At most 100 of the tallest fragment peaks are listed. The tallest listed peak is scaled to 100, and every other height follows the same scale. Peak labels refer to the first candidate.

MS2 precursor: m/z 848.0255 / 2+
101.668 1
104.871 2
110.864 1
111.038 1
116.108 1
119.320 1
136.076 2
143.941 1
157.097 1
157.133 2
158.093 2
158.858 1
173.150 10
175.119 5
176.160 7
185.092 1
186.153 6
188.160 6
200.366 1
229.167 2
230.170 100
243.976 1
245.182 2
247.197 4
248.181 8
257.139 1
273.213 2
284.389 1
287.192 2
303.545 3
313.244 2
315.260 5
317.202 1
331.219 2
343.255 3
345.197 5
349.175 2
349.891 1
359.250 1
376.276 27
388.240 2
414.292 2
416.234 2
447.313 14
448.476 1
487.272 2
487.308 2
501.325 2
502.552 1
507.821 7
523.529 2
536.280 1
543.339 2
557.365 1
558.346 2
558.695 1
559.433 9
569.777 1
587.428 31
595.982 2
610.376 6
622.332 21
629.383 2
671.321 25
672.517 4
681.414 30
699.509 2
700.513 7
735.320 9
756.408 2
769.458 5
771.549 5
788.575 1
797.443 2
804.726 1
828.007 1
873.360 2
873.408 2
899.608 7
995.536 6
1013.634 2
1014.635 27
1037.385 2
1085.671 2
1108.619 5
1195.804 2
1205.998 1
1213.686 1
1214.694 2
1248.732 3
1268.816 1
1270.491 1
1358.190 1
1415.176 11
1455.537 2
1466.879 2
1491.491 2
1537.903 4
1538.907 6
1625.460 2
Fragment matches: y1 +K[+229.1629] 376.28 | y2 +A 447.31 | y3 +Y 610.38 | y4 +A 681.41 | y7 +AQD 995.54 | y8 +I 1108.62 | b1 +[+229.1629]-K[+229.1629] 587.43 | b2 +I 700.51 | b3 +A 771.55 | b4 +Q 899.61 | b5 +D 1014.64 | b5^2+ 507.82 | b6 +A 1085.67 | b6^2+ 543.34 | b7 +Y 1248.73 | y1-NH3 359.25 | a1 559.43 | a2 672.52 | Y immonium 136.08 | cleaved tag 230.17
Sequence: [+229.1629]-K[+229.1629]IAQDAYAK[+229.1629] - confident, 99%
Mods: a TMT 6/10/11-plex tag on the N-terminus, a TMT 6/10/11-plex tag on K1 and a TMT 6/10/11-plex tag on K9
Formula: C69[13C]12H134N15[15N]3O20
Precursor error: +1.7 ppm
Share of listed intensity explained: 55%
Backbone bonds with an ion: 8 of 8
Neutral mass: 1694.036 Da
Residues the ladder does not order: none

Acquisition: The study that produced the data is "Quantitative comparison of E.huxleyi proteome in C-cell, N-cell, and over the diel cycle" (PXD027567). The analysed material came from Emiliania huxleyi. Proteins were proteolysed with trypsin. Spectra were acquired by HCD fragmentation; the instrument was Q Exactive HF.